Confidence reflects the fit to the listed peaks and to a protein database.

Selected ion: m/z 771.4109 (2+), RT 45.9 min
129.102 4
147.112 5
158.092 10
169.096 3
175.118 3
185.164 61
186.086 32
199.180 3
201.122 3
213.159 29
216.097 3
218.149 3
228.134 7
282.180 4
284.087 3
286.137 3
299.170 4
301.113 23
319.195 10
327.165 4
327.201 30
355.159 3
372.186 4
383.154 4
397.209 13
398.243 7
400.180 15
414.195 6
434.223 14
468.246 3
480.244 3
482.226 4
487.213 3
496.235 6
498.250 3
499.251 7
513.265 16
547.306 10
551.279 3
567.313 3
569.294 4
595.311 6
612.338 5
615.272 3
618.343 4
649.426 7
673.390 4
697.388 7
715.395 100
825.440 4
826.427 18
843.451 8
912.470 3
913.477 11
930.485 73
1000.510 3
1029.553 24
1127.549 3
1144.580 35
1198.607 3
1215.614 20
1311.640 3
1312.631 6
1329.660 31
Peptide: VINADVSQPALDTAK
Estimated confidence: secure, 99%
Modifications: none | Elemental formula: C66H112N18O24 | Monoisotopic mass: 1540.8097 Da | Error: -1.6 ppm | Backbone bonds with an ion: 13 of 14 | Stretches of unproven order: V1-I2
Identified fragments:
- y(1), 147.112
- y(2), 218.149
- y(3), 319.195
- y(4), 434.223
- y(5), 547.306
- y(6), 618.343
- y(7), 715.395
- y(8), 843.451
- y(9), 930.485
- y(10), 1029.553
- y(11), 1144.580
- y(12), 1215.614
- y(13), 1329.660
- b(2), 213.159
- b(3), 327.201
- b(5), 513.265
- b(6), 612.338
- y(1)-H2O, 129.102
- y(2)-NH3, 201.122
- y(7)-H2O, 697.388
- y(8)-H2O, 825.440
- y(8)-NH3, 826.427
- y(9)-H2O, 912.470
- y(11)-NH3, 1127.549
- y(13)-H2O, 1311.640
- y(13)-NH3, 1312.631
- b(5)-NH3, 496.235
- b(6)-NH3, 595.311
- a(2), 185.164
- internal NA-CO, 158.092
- internal PA, 169.096
- internal NA, 186.086
- internal SQ, 216.097
- internal IN, 228.134
- internal PAL, 282.180
- internal ADV, 286.137
- internal INA, 299.170
- internal NAD, 301.113
- internal PALD, 397.209
- internal NADV, 400.180
- internal INAD, 414.195
- internal PALDT, 498.250
- internal PALDTA, 569.294

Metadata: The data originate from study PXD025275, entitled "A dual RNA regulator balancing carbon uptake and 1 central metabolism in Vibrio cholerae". Source organism: Vibrio cholerae O1 biovar El Tor str. N16961. The sample: material: cell lysate immunoprecipitate; genotype: wild type with SPA-tagged vcdP over-expression plasmid; treatment: anti-FLAG pull-down; medium: LB; time: mid-log phase. Cleavage enzyme: trypsin. Spectra from Q Exactive Plus, fragmentation method HCD.